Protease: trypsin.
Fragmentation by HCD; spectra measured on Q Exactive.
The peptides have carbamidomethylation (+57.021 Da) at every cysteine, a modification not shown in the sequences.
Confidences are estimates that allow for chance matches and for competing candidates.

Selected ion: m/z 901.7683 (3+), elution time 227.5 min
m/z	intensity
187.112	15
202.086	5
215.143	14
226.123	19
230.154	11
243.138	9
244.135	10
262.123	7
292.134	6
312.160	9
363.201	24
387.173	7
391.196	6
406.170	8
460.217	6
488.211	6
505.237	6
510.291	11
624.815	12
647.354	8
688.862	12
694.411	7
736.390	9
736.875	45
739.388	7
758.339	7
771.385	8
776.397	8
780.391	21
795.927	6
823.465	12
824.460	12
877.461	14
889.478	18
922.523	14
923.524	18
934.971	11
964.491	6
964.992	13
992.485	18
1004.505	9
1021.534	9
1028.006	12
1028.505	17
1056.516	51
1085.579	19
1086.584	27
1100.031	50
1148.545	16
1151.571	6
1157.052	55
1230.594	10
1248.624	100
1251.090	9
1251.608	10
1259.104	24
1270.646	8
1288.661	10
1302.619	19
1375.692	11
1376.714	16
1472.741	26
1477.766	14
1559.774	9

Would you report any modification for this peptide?
No modifications to list.

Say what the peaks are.
647.35 [y5], 776.40 [y6], 889.48 [y7], 1004.51 [y8], 1151.57 [y9], 1248.62 [y10], 624.82 [y10 2+], 1376.71 [y11], 688.86 [y11 2+], 1477.77 [y12], 739.39 [y12 2+], 795.93 [y13 2+], 877.46 [y14 2+], 934.97 [y15 2+], 992.49 [y16 2+], 1028.01 [y17 2+], 1056.52 [y18 2+], 1100.03 [y19 2+], 1157.05 [y20 2+], 1230.59 [y21 2+], 1259.10 [y22 2+], 1302.62 [y23 2+], 391.20 [b4], 505.24 [b5], 1148.55 [y20-NH3 2+], 488.21 [b5-NH3], 363.20 [a4], 406.17 [internal SGFN], 1028.51 [y17 2+ 13C]

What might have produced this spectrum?
1) VSGFNSGADDYLTKPFDLEELMVR [99%]

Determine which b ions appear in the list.
b4 and b5.

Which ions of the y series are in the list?
y5, y6, y7, y8, y9, y10, y11, y12, y13, y14, y15, y16, y17, y18, y19, y20, y21, y22 and y23.

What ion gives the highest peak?
m/z 1248.624: y10, the last 10 residues (PFDLEELMVR), charge 1+.